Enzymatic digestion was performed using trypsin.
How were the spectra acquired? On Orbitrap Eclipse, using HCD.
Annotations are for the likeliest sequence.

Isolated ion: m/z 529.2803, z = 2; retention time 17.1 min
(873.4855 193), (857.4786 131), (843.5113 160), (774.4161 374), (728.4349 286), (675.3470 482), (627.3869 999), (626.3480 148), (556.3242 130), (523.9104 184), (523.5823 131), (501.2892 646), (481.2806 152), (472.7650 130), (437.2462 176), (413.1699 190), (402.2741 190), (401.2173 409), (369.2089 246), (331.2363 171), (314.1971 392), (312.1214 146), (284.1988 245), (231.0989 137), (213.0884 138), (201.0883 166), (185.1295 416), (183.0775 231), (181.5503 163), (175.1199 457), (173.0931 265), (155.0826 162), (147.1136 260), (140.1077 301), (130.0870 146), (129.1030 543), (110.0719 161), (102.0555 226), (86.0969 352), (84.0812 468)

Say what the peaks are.
imm. K-NH3 at 84.0812 | a1 at 102.0555 | y1-H2O at 129.1030 | y1-NH3 at 130.0870 | y1 at 147.1136 | a2 at 173.0931 | b2-H2O at 183.0775 | b2 at 201.0883 | b3-H2O at 312.1214 | y5²⁺ at 314.1971 | y2 at 331.2363 | y3 at 402.2741 | b4-H2O at 413.1699 | internal PQAK[Propionyl] at 481.2806 | y5 at 627.3869 | y6 at 728.4349 | y7 at 857.4786

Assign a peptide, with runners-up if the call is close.
EAETPQAK[Propionyl]K (prob. 90%)

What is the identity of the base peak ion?
The annotation at m/z 627.3869 is y5, which stands for the last 5 residues (PQAKK), charge 1+.

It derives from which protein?
Nucleolar and coiled-body phosphoprotein 1 (NOLC1, Q14978, Homo sapiens), residues 594 to 602.